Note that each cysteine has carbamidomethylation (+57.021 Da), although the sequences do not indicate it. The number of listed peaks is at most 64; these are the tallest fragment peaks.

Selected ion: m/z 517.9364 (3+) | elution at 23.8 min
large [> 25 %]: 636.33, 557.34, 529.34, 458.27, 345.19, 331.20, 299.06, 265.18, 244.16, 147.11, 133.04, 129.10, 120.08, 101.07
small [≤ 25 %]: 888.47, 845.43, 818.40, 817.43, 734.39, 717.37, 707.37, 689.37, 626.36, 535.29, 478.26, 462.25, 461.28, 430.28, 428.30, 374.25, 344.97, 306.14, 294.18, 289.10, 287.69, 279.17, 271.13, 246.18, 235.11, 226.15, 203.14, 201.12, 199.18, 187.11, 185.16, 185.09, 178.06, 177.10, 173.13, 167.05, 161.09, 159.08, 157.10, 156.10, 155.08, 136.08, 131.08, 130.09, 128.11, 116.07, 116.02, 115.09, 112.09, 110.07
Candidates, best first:
1. TSRLVCQATGFSPK - 99%
Modifications: only the fixed ones; Chemical formula: C66H110N20O21S; Calculated mass: 1550.7875 Da; Bonds covered: 11 of 13; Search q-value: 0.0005; Taxon: Equus caballus; Observed mass: 1550.787 Da; Order taken from the database: T1-R3
Labelled peaks: y1 +K at 147.11 | y2 +P at 244.16 | y3 +S at 331.20 | y4 +F at 478.26 | y5 +G at 535.29 | y6 +T at 636.33 | y7 +A at 707.37 | b3 +TSR at 345.19 | b4 +L at 458.27 | b5 +V at 557.34 | b5++ at 279.17 | b6 +C at 717.37 | b7 +Q at 845.43 | y1-H2O at 129.10 | y1-NH3 at 130.09 | y2-H2O at 226.15 | y3-H2O++ at 157.10 | y8-NH3 at 818.40 | a2 at 161.09 | a4 at 430.28 | a5 at 529.34 | a7 at 817.43 | internal TG-CO at 131.08 | internal TG at 159.08 | internal SP at 185.09 | internal FS at 235.11 | internal CQ at 289.10 | internal TGF at 306.14 | immonium Q at 101.07 | immonium R-NH3 at 112.09 | immonium F at 120.08 | immonium C(cam) at 133.04

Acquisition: The sample comes from Equus caballus. The sample: material: synovial fluid; extract: ProteoMiner depleted. Digest: trypsin. MS/MS acquired on Q Exactive.